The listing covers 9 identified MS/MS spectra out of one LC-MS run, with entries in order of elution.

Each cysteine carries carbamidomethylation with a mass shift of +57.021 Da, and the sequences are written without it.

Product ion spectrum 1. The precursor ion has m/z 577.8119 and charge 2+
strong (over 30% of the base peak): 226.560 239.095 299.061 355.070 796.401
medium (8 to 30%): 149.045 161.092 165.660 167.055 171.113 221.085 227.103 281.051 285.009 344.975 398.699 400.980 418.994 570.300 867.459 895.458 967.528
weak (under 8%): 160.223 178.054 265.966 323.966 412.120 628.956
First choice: RGEVQPEVVAA, 0.85
Chemical formula: C49H83N15O17
Peak identities:
y2+ 161.092
b7++ 398.699
b5+ 570.300
b7+ 796.401
b8+ 895.458

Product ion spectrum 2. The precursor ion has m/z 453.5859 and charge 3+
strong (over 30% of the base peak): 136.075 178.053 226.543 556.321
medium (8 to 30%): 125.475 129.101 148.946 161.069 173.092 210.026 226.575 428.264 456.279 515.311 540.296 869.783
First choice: KVDIPSYQVRPG, 0.90
Chemical formula: C61H99N17O18
Peak identities:
imm(Y) 136.075
y2+ 173.092
y4+ 428.264
b4+ 456.279
y5+ 556.321

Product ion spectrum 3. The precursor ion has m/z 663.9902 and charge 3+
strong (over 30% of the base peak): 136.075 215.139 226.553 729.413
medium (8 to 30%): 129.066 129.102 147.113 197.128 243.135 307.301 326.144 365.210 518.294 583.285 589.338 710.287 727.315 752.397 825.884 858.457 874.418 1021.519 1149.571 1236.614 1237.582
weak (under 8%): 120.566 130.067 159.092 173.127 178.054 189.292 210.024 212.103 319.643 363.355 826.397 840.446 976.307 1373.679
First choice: EIPGGNWSGAYEPEKVEK, 0.90
Chemical formula: C89H132N22O30
Peak identities:
GA internal 129.066
y1-H2O+ 129.102
y2-NH3++ 130.067
imm(Y) 136.075
y1+ 147.113
imm(W) 159.092
PGG internal 212.103
a2+ 215.139
b2+ 243.135
PGGN internal 326.144
y6++ 365.210
y16+++ 583.285
y6+ 729.413
y15++ 825.884
y7-H2O+ 840.446
y7+ 858.457
y16++ 874.418
y8+ 1021.519
y10+ 1149.571
y11+ 1236.614

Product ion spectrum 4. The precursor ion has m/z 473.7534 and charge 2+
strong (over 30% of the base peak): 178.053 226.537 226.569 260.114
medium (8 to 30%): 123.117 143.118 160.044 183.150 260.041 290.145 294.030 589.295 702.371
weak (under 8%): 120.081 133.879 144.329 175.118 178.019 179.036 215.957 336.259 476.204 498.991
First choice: FPIIADDR, 0.90
Chemical formula: C43H67N11O13
Peak identities:
imm(F) 120.081
y1+ 175.118
y2+ 290.145
y4+ 476.204
y5+ 589.295
y6+ 702.371

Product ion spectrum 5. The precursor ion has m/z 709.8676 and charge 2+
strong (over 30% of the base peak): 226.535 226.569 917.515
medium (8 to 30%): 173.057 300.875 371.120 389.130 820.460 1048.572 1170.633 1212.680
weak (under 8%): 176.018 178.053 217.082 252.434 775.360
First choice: DGESIPGGYAIALR, 0.90
Chemical formula: C62H99N17O21
Peak identities:
b2+ 173.057
ES internal 217.082
b4-H2O+ 371.120
b4+ 389.130
y8+ 820.460
y9+ 917.515

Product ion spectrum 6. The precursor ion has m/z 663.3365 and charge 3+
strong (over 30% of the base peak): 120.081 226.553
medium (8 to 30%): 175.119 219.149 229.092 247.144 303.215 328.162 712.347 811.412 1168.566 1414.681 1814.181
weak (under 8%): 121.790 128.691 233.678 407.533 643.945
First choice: VFNNVFVEDLVMYDKR, 0.90
Chemical formula: C91H138N22O26S
Peak identities:
imm(F) 120.081
y1+ 175.119
a2+ 219.149
NN internal 229.092
b2+ 247.144
y2+ 303.215
NNV internal 328.162
y5+ 712.347
y6+ 811.412
y9+ 1168.566
y11+ 1414.681

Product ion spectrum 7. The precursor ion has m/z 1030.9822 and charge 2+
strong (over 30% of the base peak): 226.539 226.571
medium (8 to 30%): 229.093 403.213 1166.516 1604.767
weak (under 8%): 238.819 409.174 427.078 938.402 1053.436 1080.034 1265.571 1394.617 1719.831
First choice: GNGIDPLEVIDEYGADPMR, 0.90
Chemical formula: C88H137N23O32S
Peak identities:
b3+ 229.093
y3+ 403.213
y8+ 938.402
y9+ 1053.436
y10+ 1166.516
y11+ 1265.571
y12+ 1394.617
y14+ 1604.767

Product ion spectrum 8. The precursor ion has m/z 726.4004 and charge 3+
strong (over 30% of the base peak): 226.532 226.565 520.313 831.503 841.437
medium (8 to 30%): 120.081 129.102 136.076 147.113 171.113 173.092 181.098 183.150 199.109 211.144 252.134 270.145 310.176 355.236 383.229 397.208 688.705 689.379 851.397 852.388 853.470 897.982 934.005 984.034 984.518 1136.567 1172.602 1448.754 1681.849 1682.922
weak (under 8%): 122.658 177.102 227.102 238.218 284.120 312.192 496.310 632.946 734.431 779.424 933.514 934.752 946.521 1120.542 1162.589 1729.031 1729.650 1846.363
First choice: IPTALPEGLLGFDPTLPLYK, carrying a sodium ion in place of a proton (+21.982 Da) at an undetermined site, 0.90
Peak identities:
imm(F) 120.081
y1-H2O+ 129.102
imm(Y) 136.076
y1+ 147.113
GL internal 171.113
TA internal 173.092
PT-H2O internal 181.098
a2+ 183.150
PT internal 199.109
b2+ 211.144
PE internal 227.102
PTA-H2O internal 252.134
PTA internal 270.145
y2+ 310.176
b3+ 312.192
a4+ 355.236
b4+ 383.229
LPEG internal 397.208
b5+ 496.310
y4+ 520.313
y19+++ 688.705
y6+ 734.431
b8+ 779.424
y7+ 831.503
y15++ 841.437
y16++ 897.982
y17++ 933.514
y18++ 984.034
y10+ 1172.602
y15+ 1681.849

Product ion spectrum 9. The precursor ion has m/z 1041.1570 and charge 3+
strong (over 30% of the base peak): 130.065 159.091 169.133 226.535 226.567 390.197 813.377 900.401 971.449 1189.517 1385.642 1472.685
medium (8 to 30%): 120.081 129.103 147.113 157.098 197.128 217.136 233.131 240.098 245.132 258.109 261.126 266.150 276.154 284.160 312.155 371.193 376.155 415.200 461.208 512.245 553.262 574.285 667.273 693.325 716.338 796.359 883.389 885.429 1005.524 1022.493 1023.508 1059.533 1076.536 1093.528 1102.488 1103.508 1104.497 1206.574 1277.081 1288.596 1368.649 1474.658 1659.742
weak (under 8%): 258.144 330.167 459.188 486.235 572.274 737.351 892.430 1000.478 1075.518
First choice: M[Oxidation]IDTLFN[Deamidated]GLAIEQWSPVSMASPYYNEK, 0.90
Chemical formula: C141H209N31O45S2
Peak identities:
imm(F) 120.081
y1-H2O+ 129.103
y1+ 147.113
imm(W) 159.091
b2-CH4SO+ 197.128
a2+ 233.131
EQ-H2O internal 240.098
EQ internal 258.109
y2-H2O+ 258.144
b2+ 261.126
SPV-H2O internal 266.150
y2+ 276.154
SPV internal 284.160
b3-CH4SO+ 312.155
IDT internal 330.167
IEQ internal 371.193
b3+ 376.155
y3+ 390.197
PVSM internal 415.200
b4-H2O+ 459.188
y8++ 486.235
y4+ 553.262
b5-H2O+ 572.274
PYYNE internal 667.273
y12++ 693.325
y5+ 716.338
b6+ 737.351
y6-NH3+ 796.359
y6+ 813.377
y7-NH3+ 883.389
y7+ 900.401
y8+ 971.449
b9+ 1022.493
b10-H2O+ 1075.518
b10+ 1093.528
y9+ 1102.488
y10+ 1189.517
y11+ 1288.596
y12+ 1385.642
y13+ 1472.685

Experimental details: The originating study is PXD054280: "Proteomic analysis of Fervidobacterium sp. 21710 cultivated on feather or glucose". Conditions of this sample: organism: Fervidobacterium sp; strain: DSM 21710; genome: CP126500. The digest was prepared with trypsin. The experiment used Orbitrap Exploris 480 as its mass spectrometer.